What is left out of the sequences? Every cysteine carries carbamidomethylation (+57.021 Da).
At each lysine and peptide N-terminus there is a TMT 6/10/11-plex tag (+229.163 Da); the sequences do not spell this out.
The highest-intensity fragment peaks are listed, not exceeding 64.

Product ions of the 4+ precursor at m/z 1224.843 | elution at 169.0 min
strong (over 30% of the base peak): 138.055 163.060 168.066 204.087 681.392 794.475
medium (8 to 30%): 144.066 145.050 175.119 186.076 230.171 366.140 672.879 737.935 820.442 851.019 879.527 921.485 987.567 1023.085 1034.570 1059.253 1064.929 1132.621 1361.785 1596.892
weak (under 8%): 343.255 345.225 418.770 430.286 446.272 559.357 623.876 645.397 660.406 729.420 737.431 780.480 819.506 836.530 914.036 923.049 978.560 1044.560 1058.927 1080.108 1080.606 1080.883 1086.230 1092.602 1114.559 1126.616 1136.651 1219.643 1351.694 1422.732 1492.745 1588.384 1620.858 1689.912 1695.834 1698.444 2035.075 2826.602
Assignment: LSLHRPALEDLLLGSEAN(+1702.58)LTCTLTGLR isolated at M+1
Reliability: strong
Close rivals: n/a
Modifications: an N-glycan of composition HexNAc2Hex8 on N18; Formula: C200[13C]4H345N40[15N]O93S; Calculated monoisotopic mass: 4894.3353 Da; Explained intensity: 81%; Cleavages seen: 20 of 26; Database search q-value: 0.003; Observed mass: 4895.343 Da (M+1 peak)
Matched peaks: [(204.087, "HexNAc oxonium"), (138.055, "HexNAc fragment oxonium"), (681.392, "b10 2+"), (794.475, "b12 2+"), (168.066, "HexNAc-2H2O oxonium"), (1132.621, "Y1 3+"), (737.935, "b11 2+"), (186.076, "HexNAc-H2O oxonium"), (1596.892, "Y0 2+"), (1064.929, "Y0 3+"), (851.019, "b13 2+"), (921.485, "y8"), (230.171, "intact tag"), (987.567, "b16 2+"), (366.140, "HexHexNAc oxonium"), (820.442, "y7"), (879.527, "b14 2+"), (175.119, "y1"), (1034.570, "y9"), (672.879, "b10-NH3 2+"), (1023.085, "b17 2+"), (144.066, "HexNAc fragment oxonium"), (1361.785, "b10"), (923.049, "b15 2+"), (559.357, "y5"), (1080.606, "b18 2+ 13C"), (729.420, "b11-NH3 2+"), (446.272, "y4"), (345.225, "y3"), (418.770, "b5 2+"), (1492.745, "y14"), (660.406, "y6"), (914.036, "b15-H2O 2+"), (623.876, "b9 2+"), (836.530, "b5"), (819.506, "b5-NH3"), (430.286, "b2"), (343.255, "b1"), (1219.643, "y11"), (1080.108, "b18 2+"), (1136.651, "b19 2+"), (978.560, "b16-H2O 2+")]

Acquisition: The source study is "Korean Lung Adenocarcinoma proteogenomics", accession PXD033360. organism=Homo sapiens. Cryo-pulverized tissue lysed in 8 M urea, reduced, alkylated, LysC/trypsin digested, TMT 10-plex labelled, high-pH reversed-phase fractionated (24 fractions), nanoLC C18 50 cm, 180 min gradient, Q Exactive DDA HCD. For digestion, trypsin was used. Acquisition: HCD on Q Exactive.